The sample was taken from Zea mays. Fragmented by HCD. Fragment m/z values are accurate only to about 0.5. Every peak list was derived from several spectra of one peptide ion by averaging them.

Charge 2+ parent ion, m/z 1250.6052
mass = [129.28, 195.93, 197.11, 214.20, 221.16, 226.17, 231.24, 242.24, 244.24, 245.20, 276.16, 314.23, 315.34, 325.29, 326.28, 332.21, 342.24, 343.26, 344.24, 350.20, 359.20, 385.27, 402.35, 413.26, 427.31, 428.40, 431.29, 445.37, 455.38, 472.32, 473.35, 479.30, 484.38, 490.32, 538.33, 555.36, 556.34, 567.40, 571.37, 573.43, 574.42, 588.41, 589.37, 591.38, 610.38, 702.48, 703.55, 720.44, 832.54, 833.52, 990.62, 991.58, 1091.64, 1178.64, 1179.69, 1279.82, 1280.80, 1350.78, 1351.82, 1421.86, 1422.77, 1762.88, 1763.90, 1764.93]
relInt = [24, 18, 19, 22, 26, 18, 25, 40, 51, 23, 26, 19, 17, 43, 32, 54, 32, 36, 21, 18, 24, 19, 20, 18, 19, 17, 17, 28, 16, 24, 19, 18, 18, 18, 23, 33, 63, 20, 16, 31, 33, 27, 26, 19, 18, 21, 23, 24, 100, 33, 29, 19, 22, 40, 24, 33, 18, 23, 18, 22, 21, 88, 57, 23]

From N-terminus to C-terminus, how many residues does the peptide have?
The peptide is 23 residues long.

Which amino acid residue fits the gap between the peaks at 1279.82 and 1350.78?
For a gap of 70.96, the match is alanine (A), with residue mass 71.04.

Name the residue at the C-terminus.
Lysine (K)

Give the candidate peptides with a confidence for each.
{"QLTFTFPEDAATSTGTPFWSAPK": 0.99}

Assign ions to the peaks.
214.20: a2 | 226.17: y2-H2O | 242.24: b2 | 244.24: y2 | 325.29: b3-H2O | 343.26: b3 | 385.27: y4-NH3 | 402.35: y4 | 472.32: b4-H2O | 490.32: b4 | 571.37: y5-NH3 | 573.43: b5-H2O | 574.42: b5-NH3 | 588.41: y5 | 591.38: b5 | 702.48: y14-H2O^2 | 720.44: b6-H2O | 832.54: y7 | 833.52: y7+i | 990.62: y9 | 991.58: y9+i | 1091.64: y10 | 1178.64: y11 | 1179.69: y11+i | 1279.82: y12 | 1280.80: y12+i | 1350.78: y13 | 1351.82: y13+i | 1421.86: y14 | 1422.77: y14+i | 1762.88: y17 | 1763.90: y17+i

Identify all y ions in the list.
y2, y4, y5, y7, y9, y10, y11, y12, y13, y14 and y17.

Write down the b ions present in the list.
b2, b3, b4 and b5.